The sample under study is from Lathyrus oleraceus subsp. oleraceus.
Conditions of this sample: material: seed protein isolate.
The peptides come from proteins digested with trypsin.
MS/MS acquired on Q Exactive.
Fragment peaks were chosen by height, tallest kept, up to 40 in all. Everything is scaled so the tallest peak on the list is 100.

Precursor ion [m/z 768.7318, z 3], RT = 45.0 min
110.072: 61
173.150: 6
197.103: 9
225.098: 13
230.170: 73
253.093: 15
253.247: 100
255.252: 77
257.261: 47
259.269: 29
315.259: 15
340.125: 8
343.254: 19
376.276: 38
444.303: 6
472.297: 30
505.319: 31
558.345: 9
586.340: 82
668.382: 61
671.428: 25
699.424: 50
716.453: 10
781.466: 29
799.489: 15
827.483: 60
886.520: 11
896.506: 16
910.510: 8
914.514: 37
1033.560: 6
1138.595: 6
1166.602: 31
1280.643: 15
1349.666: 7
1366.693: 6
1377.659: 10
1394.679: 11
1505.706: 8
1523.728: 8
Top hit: [+229.1629]-IENLQSHDNNEIYEK[+229.1629]
Conf.: 99%
PTMs: a TMT 6/10/11-plex tag on the N-terminus and a TMT 6/10/11-plex tag on K15; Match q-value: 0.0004; Neutral mass: 2303.174 Da
Marked peaks: 110.072 = Imm-H, 197.103 = int(SH-CO), 225.098 = int(SH), 230.170 = cleaved tag, 253.093 = int(HD), 315.259 = a(1), 340.125 = int(SHD), 343.254 = b(1), 376.276 = y(1), 444.303 = a(2), 472.297 = b(2), 505.319 = y(2), 558.345 = a(3), 586.340 = b(3), 668.382 = y(3), 671.428 = a(4), 699.424 = b(4), 781.466 = y(4), 799.489 = a(5), 827.483 = b(5), 886.520 = a(6), 896.506 = b(6)-H2O, 910.510 = y(5), 914.514 = b(6), 1033.560 = b(7)-H2O, 1138.595 = y(7), 1166.602 = b(8), 1280.643 = b(9), 1366.693 = a(10), 1377.659 = b(10)-NH3, 1394.679 = b(10), 1505.706 = b(11)-H2O, 1523.728 = b(11)